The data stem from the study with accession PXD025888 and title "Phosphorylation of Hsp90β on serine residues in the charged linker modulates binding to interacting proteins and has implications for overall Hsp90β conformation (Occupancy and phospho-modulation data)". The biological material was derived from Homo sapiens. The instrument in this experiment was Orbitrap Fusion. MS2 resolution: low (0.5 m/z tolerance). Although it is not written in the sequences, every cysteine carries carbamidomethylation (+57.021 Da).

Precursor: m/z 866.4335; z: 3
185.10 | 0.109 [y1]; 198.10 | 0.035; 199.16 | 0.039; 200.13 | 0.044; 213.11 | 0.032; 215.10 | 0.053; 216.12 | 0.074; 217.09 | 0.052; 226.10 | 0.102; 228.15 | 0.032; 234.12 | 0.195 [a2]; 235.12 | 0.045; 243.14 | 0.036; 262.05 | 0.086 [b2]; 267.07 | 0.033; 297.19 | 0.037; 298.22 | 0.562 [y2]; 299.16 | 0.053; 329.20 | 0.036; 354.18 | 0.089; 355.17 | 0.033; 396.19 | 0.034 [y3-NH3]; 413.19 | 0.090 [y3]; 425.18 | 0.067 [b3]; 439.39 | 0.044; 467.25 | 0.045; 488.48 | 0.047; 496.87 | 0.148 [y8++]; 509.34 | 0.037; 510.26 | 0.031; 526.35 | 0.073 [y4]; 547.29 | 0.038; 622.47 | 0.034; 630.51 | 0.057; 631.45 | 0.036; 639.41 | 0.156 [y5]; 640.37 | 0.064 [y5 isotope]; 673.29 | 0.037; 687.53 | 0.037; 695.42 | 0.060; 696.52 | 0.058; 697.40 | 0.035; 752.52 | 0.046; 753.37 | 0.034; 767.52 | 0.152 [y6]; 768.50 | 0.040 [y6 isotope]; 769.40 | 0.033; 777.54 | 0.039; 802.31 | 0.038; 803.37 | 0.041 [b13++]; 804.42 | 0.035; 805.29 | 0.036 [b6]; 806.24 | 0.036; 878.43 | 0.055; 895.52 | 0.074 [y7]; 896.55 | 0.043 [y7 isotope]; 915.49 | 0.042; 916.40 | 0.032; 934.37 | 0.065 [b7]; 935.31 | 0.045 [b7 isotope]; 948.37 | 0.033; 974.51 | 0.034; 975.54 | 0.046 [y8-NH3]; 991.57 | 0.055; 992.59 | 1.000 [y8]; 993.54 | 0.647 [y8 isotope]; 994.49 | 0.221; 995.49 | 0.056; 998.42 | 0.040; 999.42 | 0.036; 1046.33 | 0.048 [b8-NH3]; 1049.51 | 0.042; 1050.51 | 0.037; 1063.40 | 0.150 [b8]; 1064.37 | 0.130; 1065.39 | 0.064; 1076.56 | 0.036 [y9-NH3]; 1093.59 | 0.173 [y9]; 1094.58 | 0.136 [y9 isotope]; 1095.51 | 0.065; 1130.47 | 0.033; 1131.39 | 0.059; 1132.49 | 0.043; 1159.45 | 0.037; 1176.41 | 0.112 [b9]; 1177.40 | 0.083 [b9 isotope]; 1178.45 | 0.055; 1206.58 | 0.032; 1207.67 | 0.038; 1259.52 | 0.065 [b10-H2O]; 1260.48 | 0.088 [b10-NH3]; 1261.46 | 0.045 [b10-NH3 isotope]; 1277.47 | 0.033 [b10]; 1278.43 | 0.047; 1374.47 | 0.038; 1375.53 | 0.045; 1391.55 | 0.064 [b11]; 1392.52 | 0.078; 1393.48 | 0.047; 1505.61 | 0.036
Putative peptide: NFYNEHEEITNLTPQQLIDLR[Label:13C(6)15N(4)], very high, 99%
Modified residues: a heavy SILAC label on R21
Formula: C108[13C]6H175N27[15N]4O38
Theoretical neutral mass: 2596.2797 Da
Precursor mass error: -0.4 ppm
Protein's organism: Homo sapiens
Order not fixed by the main ion series: N1-F2, N4-H6